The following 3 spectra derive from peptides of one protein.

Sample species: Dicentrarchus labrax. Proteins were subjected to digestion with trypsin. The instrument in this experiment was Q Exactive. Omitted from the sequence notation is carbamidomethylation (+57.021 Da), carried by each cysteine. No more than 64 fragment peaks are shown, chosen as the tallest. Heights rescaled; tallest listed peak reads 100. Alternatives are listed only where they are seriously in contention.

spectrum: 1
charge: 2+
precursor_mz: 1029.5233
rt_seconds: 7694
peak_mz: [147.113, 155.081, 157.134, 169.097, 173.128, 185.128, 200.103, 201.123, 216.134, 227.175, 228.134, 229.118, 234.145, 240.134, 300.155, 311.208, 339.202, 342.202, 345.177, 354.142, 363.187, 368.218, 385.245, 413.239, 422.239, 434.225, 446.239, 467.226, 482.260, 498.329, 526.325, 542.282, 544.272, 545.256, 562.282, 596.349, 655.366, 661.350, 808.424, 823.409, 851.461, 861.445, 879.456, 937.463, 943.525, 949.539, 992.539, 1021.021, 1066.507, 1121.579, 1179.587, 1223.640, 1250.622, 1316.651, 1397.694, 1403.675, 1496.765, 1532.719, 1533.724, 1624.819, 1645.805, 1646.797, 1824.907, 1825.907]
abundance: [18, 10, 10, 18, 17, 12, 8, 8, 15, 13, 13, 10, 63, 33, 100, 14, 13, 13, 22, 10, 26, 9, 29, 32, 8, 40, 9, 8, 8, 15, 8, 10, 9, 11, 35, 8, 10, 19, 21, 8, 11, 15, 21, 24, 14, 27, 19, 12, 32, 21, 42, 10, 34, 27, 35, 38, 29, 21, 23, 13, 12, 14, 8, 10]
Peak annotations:
  300.155 b3
  234.145 y2
  1179.587 y10
  434.225 y4
  1403.675 y12
  1397.694 b12
  562.282 y5
  1250.622 b11
  413.239 b4
  1066.507 y9
  385.245 a4
  1496.765 b13
  1316.651 y11
  363.187 y3
  937.463 y8
  1533.724 y13 13C
  345.177 y3-18
  1121.579 b10
  1532.719 y13
  879.456 b8
  808.424 y7
  992.539 b9
  661.350 y6
  147.113 y1
  498.329 a5
  861.445 b8-18
  216.134 y2-18
  1646.797 y14 13C
  1624.819 b14
  342.202 internal DLL
  227.175 internal LL
  228.134 internal VQ
  185.128 b2
  1645.805 y14
  851.461 a8
  545.256 y5-17
  1825.907 b16 13C
  354.142 internal ESH
  655.366 b6
  229.118 internal DL
  157.134 a2
  446.239 internal FVQA
  544.272 y5-18
  1824.907 b16
  201.123 internal DL-28
  467.226 internal LESH
  823.409 y14^2
  200.103 internal QA
  526.325 b5
Peptide matches:
- LADLLESHLEEFVQAESK, probability 99%

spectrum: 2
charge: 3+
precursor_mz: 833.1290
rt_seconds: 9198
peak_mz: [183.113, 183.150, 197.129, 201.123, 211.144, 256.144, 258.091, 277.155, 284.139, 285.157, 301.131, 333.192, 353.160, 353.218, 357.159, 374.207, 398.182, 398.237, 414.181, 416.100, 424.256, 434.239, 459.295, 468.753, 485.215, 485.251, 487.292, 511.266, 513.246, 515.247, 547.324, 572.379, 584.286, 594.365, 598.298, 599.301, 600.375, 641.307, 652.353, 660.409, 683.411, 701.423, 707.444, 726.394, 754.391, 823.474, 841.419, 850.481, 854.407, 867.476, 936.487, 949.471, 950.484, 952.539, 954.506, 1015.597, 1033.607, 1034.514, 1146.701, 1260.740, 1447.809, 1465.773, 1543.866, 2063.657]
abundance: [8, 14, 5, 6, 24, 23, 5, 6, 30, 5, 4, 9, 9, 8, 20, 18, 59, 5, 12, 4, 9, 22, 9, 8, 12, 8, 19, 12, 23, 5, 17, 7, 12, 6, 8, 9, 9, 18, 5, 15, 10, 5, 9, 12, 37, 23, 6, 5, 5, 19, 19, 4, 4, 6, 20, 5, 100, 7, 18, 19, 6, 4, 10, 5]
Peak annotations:
  1033.607 y8
  398.182 internal PWN
  754.391 b8
  284.139 internal PW
  211.144 internal LP
  823.474 y6
  256.144 internal PW-28
  513.246 b5
  434.239 y3
  954.506 b10
  357.159 b3
  867.476 b9
  487.292 internal LPLY
  1260.740 y10
  641.307 b7
  1146.701 y9
  374.207 internal PLY
  547.324 y4
  660.409 y5
  183.150 internal LP-28
  511.266 internal PWNL
  726.394 a8
  584.286 b6
  485.215 internal SPWN
  414.181 b4
  1543.866 y12
  333.192 y2
  424.256 internal PVGVA
  600.375 internal PLYLL
  485.251 a5
  183.113 internal IS-18
  353.218 internal PVGV
  277.155 internal LY
  201.123 internal IS
  701.423 internal PLYLLT
  285.157 internal GVAG
  197.129 internal PV
  1015.597 y8-18
  258.091 b2
  301.131 internal WN
Peptide matches:
- CPVGVAGLISPWNLPLYLLTWK, probability 99%

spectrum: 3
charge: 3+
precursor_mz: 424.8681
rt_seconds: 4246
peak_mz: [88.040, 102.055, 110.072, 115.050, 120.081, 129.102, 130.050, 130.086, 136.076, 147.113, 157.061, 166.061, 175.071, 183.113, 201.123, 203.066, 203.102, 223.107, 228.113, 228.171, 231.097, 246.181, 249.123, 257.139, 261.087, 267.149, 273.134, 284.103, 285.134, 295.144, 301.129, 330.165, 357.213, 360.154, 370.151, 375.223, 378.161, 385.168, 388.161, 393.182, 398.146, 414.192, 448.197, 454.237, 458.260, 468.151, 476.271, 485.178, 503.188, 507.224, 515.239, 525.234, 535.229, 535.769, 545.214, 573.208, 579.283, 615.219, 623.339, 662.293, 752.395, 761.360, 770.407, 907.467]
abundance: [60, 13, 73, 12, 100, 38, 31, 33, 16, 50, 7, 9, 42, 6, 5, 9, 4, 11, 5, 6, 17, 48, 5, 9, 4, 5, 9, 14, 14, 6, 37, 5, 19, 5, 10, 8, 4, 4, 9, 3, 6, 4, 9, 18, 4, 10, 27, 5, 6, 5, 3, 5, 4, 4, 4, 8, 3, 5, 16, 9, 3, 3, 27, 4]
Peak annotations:
  120.081 immonium F
  110.072 immonium H
  88.040 a1
  147.113 y1
  246.181 y2
  175.071 a2
  129.102 y1-18
  301.129 internal YH
  130.086 y1-17
  770.407 y6
  476.271 y4
  357.213 y3-18
  454.237 y7^2
  231.097 internal TE
  136.076 immonium Y
  623.339 y5
  285.134 internal HF
  102.055 immonium E
  370.151 internal SYH-18
  388.161 internal SYH
  273.134 internal YH-28
  203.066 b2
  448.197 internal YHF
  257.139 internal HF-28
  375.223 y3
  228.171 y2-18
  295.144 internal FF
  503.188 b4
  330.165 internal TEV
  525.234 internal FFTE
  267.149 internal FF-28
  249.123 internal FT
  485.178 b4-18
  203.102 internal TE-28
  535.769 y8^2
  535.229 internal SYHF
  907.467 y7
  458.260 y4-18
  579.283 y9^2
  752.395 y6-18
Peptide matches:
- DSYHFFTEVK, probability 99%

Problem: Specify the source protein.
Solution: 2-aminomuconic semialdehyde dehydrogenase (aldh8a1, A0A8C4E694).

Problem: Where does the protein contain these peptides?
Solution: LADLLESHLEEFVQAESK (75-92), CPVGVAGLISPWNLPLYLLTWK (142-163), DSYHFFTEVK (471-480).

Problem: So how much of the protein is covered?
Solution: Residues covered: 50; residues in the protein: 486; coverage: 10%.